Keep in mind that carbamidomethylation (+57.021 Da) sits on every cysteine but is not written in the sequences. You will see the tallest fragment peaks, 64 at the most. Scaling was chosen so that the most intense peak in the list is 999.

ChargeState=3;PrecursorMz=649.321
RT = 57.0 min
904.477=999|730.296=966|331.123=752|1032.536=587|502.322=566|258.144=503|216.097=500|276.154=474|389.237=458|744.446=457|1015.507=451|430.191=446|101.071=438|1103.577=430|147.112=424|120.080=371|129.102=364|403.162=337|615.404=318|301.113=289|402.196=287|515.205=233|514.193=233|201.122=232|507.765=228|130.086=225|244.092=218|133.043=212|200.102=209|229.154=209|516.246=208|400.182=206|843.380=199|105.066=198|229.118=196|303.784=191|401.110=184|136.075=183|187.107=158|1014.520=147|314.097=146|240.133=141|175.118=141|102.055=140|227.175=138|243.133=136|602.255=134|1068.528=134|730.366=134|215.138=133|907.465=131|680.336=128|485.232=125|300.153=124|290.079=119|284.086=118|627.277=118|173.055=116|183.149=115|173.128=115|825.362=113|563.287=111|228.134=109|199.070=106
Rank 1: SQDVGQDLAQCELLIEK, probability 99%
PTMs: only the fixed ones; Monoisotopic mass: 1944.9463 Da; Explained intensity: 79%; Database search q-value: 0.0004; Protein: Spectrin beta chain (LOC116290061, A0A6P8HCV3); Observed mass: 1944.941 Da; Residues whose order the peaks leave open: S1-Q2, Q6-D7
Fragment ions: 101.071 -> imm(Q); 102.055 -> imm(E); 129.102 -> y1-H2O+; 130.086 -> y1-NH3+; 133.043 -> imm(C(cam)); 147.112 -> y1+; 199.070 -> b2-NH3+; 200.102 -> AQ internal; 201.122 -> DL-CO internal; 215.138 -> EL-CO internal; 216.097 -> b2+; 227.175 -> LL internal; 229.118 -> DL internal; 243.133 -> EL internal; 244.092 -> QD internal; 258.144 -> y2-H2O+; 276.154 -> y2+; 290.079 -> CE internal; 300.153 -> DLA internal; 301.113 -> GQD internal; 314.097 -> b3-NH3+; 331.123 -> b3+; 389.237 -> y3+; 400.182 -> QDVG internal; 402.196 -> a4+; 403.162 -> CEL internal; 430.191 -> b4+; 502.322 -> y4+; 507.765 -> y8-H2O++; 516.246 -> CELL internal; 615.404 -> y5+; 730.296 -> b7+; 730.366 -> y12++; 744.446 -> y6+; 825.362 -> b8-H2O+; 843.380 -> b8+; 904.477 -> y7+; 1014.520 -> y8-H2O+; 1015.507 -> y8-NH3+; 1032.536 -> y8+; 1103.577 -> y9+

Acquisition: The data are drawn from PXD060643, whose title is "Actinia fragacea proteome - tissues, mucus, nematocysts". The sample is from Actinia fragacea. Experimental condition: extract: SDT buffer protein extract, trypsin digest. Digestion of the proteins employed trypsin. Fragmentation: HCD; instrument: Q Exactive HF.